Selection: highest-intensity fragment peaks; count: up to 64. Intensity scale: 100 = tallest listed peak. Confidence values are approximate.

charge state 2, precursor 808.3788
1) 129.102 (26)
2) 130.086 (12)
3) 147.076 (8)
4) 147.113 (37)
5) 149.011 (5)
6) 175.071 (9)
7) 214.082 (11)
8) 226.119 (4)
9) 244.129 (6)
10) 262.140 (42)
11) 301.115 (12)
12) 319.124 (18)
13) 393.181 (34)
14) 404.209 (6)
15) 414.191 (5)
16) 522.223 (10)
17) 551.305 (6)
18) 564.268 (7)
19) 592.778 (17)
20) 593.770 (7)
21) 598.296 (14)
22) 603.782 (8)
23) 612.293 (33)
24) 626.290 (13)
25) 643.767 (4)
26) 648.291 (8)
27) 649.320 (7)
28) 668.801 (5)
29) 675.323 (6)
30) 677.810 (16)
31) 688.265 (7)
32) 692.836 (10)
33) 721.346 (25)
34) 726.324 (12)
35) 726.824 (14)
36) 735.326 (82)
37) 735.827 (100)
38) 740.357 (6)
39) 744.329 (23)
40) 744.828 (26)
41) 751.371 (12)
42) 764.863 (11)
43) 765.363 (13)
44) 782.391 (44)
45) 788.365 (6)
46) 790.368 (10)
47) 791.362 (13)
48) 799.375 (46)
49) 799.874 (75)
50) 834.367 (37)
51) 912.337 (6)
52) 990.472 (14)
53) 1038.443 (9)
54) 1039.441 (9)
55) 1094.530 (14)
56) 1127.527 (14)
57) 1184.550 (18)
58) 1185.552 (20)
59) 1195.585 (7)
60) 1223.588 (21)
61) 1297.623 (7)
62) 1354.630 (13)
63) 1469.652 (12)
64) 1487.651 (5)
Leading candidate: SSGSLGHRPSQEMDK
ID confidence: very strong
Mods: none
Calculated monoisotopic mass: 1614.7420 Da
Matched intensity: 85%
Bonds covered: 12 of 14
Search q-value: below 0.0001
Protein: Centrosomal protein of 170 kDa (CEP170, Q5SW79)
Organism: Homo sapiens
Fragment assignments:
1) 129.102 (26) = y1-H2O
2) 130.086 (12) = y1-NH3
3) 147.076 (8) = a2
4) 147.113 (37) = y1
5) 149.011 (5) = unassigned
6) 175.071 (9) = b2
7) 214.082 (11) = b3-H2O
8) 226.119 (4) = unassigned
9) 244.129 (6) = y2-H2O
10) 262.140 (42) = y2
11) 301.115 (12) = b4-H2O
12) 319.124 (18) = b4
13) 393.181 (34) = y3
14) 404.209 (6) = unassigned
15) 414.191 (5) = unassigned
16) 522.223 (10) = y4
17) 551.305 (6) = unassigned
18) 564.268 (7) = y9^2
19) 592.778 (17) = y10^2
20) 593.770 (7) = unassigned
21) 598.296 (14) = a7
22) 603.782 (8) = b12-NH3^2
23) 612.293 (33) = b12^2
24) 626.290 (13) = b7
25) 643.767 (4) = unassigned
26) 648.291 (8) = unassigned
27) 649.320 (7) = y11^2
28) 668.801 (5) = b13-H2O^2
29) 675.323 (6) = unassigned
30) 677.810 (16) = b13^2
31) 688.265 (7) = internal PSQEMD
32) 692.836 (10) = y12^2
33) 721.346 (25) = y13^2
34) 726.324 (12) = b14-H2O^2
35) 726.824 (14) = b14-H2O^2 13C
36) 735.326 (82) = b14^2
37) 735.827 (100) = b14^2 13C
38) 740.357 (6) = unassigned
39) 744.329 (23) = unassigned
40) 744.828 (26) = unassigned
41) 751.371 (12) = unassigned
42) 764.863 (11) = y14^2
43) 765.363 (13) = b8-NH3
44) 782.391 (44) = b8
45) 788.365 (6) = unassigned
46) 790.368 (10) = unassigned
47) 791.362 (13) = unassigned
48) 799.375 (46) = precursor-H2O^2
49) 799.874 (75) = precursor-H2O^2 13C
50) 834.367 (37) = y7
51) 912.337 (6) = unassigned
52) 990.472 (14) = y8
53) 1038.443 (9) = unassigned
54) 1039.441 (9) = unassigned
55) 1094.530 (14) = b11
56) 1127.527 (14) = y9
57) 1184.550 (18) = y10
58) 1185.552 (20) = y10 13C
59) 1195.585 (7) = a12
60) 1223.588 (21) = b12
61) 1297.623 (7) = y11
62) 1354.630 (13) = b13
63) 1469.652 (12) = b14
64) 1487.651 (5) = unassigned

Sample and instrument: Organisms in this study: Homo sapiens and Mus musculus. The protease used was trypsin. Data were collected on Q Exactive.